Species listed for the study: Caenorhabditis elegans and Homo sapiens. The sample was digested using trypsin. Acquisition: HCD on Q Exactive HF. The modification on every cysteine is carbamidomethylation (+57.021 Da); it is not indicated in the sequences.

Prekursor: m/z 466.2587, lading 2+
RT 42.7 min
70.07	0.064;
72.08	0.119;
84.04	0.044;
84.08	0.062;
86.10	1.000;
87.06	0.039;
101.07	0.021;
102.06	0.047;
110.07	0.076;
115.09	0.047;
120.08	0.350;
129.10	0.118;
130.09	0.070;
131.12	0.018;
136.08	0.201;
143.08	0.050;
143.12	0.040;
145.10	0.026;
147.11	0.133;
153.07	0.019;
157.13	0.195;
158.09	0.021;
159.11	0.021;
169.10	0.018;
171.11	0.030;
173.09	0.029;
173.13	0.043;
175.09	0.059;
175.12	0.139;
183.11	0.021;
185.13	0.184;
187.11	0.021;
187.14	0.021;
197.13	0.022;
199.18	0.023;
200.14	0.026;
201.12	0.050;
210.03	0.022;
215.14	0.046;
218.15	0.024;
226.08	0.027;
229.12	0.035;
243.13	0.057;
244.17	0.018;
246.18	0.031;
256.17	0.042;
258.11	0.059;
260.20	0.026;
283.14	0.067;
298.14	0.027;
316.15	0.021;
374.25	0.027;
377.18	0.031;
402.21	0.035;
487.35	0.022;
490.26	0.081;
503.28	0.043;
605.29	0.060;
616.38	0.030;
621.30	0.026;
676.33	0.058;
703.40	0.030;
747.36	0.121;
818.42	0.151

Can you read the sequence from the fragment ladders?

A precursor at m/z 466.2587 with charge 2+ means a neutral mass of 930.503 Da.

y fragments, read from the C-terminus, starting with one water and one proton (19.018):
y1 147.11: +128.09 = K
y2 246.18: +99.07 = V
y3 374.25: +128.07 = Q
y4 503.28: +129.03 = E
y5 616.38: +113.10 = L/I
y6 703.40: +87.02 = S
y7 818.42: +115.02 = perhaps D
Step from the final y ion to the whole peptide (MH+): 113.09 = L/I

The b-ion series, read from the N-terminus, with a start of 1.007 (one proton):
b2 229.12: +228.11 = a gap that could be D + L/I, or E + V, or M + P
b3 316.15: +87.03 = S

These singly charged ions give only part of the sequence: L{115.02}SLEQVK. Leu and Ile weigh the same, so both are written L.

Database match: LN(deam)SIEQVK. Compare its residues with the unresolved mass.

N(deam) weighs 115.027, for the gap of 115.02.
The peptide's calculated mass is 930.502 Da.

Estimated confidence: 99%
Ions assigned: 86.10 is imm. L/I, 818.42 is y7, 147.11 is y1, 72.08 is imm. V, 129.10 is y1-H2O, 130.09 is y1-NH3, 84.08 is imm. K-NH3, 201.12 is a2, 102.06 is imm. E, 84.04 is imm. E-H2O, 503.28 is y4, 229.12 is b2, 246.18 is y2, 616.38 is y5, 703.40 is y6, 298.14 is b3-H2O, 374.25 is y3, 316.15 is b3, 101.07 is imm. Q